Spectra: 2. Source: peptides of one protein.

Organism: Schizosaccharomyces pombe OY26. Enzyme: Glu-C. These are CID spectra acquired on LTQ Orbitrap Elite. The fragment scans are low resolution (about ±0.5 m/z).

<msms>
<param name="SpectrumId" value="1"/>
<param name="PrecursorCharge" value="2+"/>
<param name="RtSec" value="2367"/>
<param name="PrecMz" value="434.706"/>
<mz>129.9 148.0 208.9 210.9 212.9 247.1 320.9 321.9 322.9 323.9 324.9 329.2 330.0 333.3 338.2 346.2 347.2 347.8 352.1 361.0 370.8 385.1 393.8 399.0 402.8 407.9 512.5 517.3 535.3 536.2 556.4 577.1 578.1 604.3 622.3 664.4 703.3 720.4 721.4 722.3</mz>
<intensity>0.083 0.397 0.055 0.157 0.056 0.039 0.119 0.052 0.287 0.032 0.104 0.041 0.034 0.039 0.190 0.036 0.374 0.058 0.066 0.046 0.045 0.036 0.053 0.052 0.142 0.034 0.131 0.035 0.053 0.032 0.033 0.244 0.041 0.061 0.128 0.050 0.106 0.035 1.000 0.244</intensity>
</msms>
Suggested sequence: FGKSDSVE (99%)
Ions assigned: y1 148.0, b4++ 210.9, y2 247.1, b3 333.3, b5-H2O 517.3, b5 535.3, b6-H2O 604.3, b6 622.3, y6 664.4, b7-H2O or y7-H2O 703.3, y7 721.4, y7 isotope 722.3

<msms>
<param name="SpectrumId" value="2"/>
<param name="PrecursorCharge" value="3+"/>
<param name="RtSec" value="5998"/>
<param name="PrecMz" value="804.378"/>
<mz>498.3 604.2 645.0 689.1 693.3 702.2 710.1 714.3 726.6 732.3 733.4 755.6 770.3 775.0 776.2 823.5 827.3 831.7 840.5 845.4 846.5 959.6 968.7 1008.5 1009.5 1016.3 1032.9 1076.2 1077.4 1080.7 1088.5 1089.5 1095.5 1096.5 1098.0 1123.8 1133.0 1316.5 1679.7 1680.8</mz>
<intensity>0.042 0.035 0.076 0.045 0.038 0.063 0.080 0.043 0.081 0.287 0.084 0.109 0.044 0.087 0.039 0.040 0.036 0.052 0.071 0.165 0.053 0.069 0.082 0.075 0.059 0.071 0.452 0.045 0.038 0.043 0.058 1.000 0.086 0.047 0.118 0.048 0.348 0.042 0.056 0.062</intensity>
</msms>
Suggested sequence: GC[+57.0215]YLDIDHNDLSYIKQQLSE (99%)
Ions assigned: y5 604.2, b12-H2O++ 693.3, b12++ 702.2, y6-H2O 714.3, y6 732.3, y6 isotope 733.4, b19+++ 755.6, b13-H2O++ 775.0, y7-H2O 827.3, b14++ 840.5, y7 845.4, y7 isotope 846.5, b16++ 968.7, y8 1008.5, y8 isotope 1009.5, b17++ 1032.9, b18++ 1089.5, y9 1095.5, y9 isotope 1096.5, y18++ 1098.0, b11 1316.5, b14 1679.7, b14 isotope 1680.8

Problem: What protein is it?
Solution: NAD-dependent malic enzyme (mae2, P40375).

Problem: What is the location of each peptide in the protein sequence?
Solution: GCYLDIDHNDLSYIKQQLSE (123-142), FGKSDSVE (143-150).

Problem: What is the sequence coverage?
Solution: Coverage: 28 of 565 residues, 5%.